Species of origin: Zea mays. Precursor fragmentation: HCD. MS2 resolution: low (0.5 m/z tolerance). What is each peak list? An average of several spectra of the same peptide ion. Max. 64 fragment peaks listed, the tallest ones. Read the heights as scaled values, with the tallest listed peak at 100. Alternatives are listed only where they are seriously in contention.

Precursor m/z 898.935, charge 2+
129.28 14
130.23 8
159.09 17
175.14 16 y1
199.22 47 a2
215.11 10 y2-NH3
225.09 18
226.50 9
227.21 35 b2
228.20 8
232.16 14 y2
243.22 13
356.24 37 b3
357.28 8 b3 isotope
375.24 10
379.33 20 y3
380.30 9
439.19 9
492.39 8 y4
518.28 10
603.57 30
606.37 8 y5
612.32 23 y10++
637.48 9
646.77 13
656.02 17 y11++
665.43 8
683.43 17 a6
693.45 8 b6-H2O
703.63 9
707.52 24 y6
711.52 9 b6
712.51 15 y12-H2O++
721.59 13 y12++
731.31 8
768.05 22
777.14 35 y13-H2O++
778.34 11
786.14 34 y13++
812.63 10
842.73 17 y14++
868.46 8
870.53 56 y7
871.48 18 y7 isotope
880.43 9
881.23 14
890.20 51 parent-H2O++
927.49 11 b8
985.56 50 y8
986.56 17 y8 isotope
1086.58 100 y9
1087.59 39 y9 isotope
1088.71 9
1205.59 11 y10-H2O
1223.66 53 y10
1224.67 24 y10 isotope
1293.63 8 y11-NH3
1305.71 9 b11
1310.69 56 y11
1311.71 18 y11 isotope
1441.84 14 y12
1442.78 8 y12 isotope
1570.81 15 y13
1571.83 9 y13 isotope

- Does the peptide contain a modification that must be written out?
  No modification to report.

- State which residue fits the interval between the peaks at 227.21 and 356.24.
  Taking the difference yields 129.03, in agreement with glutamate (E), residue mass 129.04.

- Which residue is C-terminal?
  Arginine (R).

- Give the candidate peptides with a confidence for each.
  {"LIEMSHTDYTNIFGR": 0.99}